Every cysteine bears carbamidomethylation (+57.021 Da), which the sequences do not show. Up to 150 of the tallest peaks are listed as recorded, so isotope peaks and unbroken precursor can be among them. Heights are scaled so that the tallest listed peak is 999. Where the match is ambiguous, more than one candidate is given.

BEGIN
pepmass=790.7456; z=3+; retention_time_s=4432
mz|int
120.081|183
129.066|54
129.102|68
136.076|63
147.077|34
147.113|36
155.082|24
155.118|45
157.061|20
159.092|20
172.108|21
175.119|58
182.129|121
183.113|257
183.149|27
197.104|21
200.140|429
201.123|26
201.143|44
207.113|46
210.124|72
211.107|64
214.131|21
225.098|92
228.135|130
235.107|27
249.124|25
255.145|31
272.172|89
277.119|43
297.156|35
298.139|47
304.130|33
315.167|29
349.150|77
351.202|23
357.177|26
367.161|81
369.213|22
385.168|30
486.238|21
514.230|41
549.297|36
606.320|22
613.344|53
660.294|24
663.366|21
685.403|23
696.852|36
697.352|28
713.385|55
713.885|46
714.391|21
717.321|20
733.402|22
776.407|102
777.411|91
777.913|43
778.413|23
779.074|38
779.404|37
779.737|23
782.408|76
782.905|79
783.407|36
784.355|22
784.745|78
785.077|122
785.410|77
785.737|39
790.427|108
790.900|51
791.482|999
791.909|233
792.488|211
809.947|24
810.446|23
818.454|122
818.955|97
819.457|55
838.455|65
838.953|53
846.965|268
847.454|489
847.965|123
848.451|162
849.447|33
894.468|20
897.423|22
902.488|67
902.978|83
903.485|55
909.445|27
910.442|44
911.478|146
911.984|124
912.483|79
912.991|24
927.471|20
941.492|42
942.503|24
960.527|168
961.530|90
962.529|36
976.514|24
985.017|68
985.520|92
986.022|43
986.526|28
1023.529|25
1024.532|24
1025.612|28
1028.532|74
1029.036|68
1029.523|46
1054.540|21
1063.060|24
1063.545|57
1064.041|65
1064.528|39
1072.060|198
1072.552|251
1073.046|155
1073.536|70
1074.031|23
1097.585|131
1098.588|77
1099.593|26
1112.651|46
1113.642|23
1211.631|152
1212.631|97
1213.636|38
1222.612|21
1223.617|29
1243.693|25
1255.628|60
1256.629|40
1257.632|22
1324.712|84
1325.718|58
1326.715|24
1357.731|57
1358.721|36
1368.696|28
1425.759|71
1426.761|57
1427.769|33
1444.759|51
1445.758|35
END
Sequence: QVSSFEGPLTLNHLAYNNLPR - near certain, 99%
PTMs: none
Calculated monoisotopic mass: 2369.2128 Da
Precursor error: +0.9 ppm
Backbone bonds with an ion: 15 of 20
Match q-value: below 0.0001
Organism: Dicentrarchus labrax
Observed mass: 2369.215 Da
Peak labels: 120.081 imm F | 136.076 imm Y | 155.082 GP internal | 175.119 y1 | 200.140 a2 | 201.143 a2 isotope | 207.113 SF-CO internal | 210.124 b2-H2O | 211.107 b2-NH3 | 228.135 b2 | 235.107 SF internal | 249.124 FE-CO internal | 255.145 y2-NH3 | 272.172 y2 | 277.119 FE internal | 297.156 b3-H2O | 298.139 b3-NH3 | 315.167 b3 | 349.150 AYN internal | 369.213 GPLT internal | 385.168 b4-NH3 | 549.297 y9++ | 606.320 y10++ | 613.344 y5 | 660.294 b6-H2O | 696.852 b13-H2O++ | 697.352 b13-H2O++ isotope | 713.385 y12++ | 713.885 y12++ isotope | 714.391 y12++ 2nd isotope | 717.321 b7-H2O | 776.407 y6 | 777.411 y6 isotope | 778.413 y6 2nd isotope | 784.745 precursor-H2O+++ | 785.077 precursor-H2O+++ isotope | 785.410 precursor-H2O+++ 2nd isotope | 809.947 y14-NH3++ | 810.446 y14-NH3++ isotope | 818.454 y14++ | 818.955 y14++ isotope | 819.457 y14++ 2nd isotope | 838.455 y15-NH3++ | 838.953 y15-NH3++ isotope | 846.965 y15++ | 902.488 y16-H2O++ | 902.978 y16-NH3++ | 903.485 y16-NH3++ isotope | 911.478 y16++ | 911.984 y16++ isotope | 912.483 y16++ 2nd isotope | 912.991 y16++ 3rd isotope | 960.527 y8 | 961.530 y8 isotope | 962.529 y8 2nd isotope | 976.514 y17-NH3++ | 985.017 y17++ | 985.520 y17++ isotope | 986.022 y17++ 2nd isotope | 986.526 y17++ 3rd isotope | 1028.532 y18++ | 1029.036 y18++ isotope | 1063.545 y19-NH3++ | 1064.041 y19-NH3++ isotope | 1072.060 y19++ | 1097.585 y9 | 1098.588 y9 isotope | 1099.593 y9 2nd isotope | 1211.631 y10 | 1212.631 y10 isotope | 1213.636 y10 2nd isotope | 1255.628 b12-H2O | 1256.629 b12-H2O isotope | 1257.632 b12-H2O 2nd isotope | 1324.712 y11 | 1325.718 y11 isotope | 1326.715 y11 2nd isotope | 1425.759 y12 | 1426.761 y12 isotope | 1427.769 y12 2nd isotope

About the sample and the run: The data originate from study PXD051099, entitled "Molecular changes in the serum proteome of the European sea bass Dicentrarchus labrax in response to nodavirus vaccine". Organism: Dicentrarchus labrax. Conditions of this sample: material: blood serum. The proteins had been digested by trypsin. Data acquired on Orbitrap Exploris 480.